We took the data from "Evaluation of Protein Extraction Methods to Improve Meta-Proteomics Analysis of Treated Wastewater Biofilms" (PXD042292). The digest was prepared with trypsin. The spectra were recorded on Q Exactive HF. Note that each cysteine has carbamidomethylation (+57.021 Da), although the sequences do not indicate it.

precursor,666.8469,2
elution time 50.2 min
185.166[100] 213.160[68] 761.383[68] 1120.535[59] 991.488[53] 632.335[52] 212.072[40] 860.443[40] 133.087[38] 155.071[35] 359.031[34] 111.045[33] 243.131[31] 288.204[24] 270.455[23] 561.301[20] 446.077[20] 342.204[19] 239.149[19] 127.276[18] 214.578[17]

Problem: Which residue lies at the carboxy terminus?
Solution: R, that is, arginine.

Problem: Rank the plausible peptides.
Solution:
1. VLEMVEAGSELR: 0.99

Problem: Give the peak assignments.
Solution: 185.166 = a2, 213.160 = b2, 288.204 = y2, 342.204 = b3, 561.301 = y5, 632.335 = y6, 761.383 = y7, 860.443 = y8, 991.488 = y9, 1120.535 = y10

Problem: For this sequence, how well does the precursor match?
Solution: The theoretical m/z is 666.8450, which gives an error of +2.8 ppm.

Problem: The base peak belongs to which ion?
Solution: m/z: 185.166 | Ion: a2 | Description: the first 2 residues (VL), charge 1+, minus CO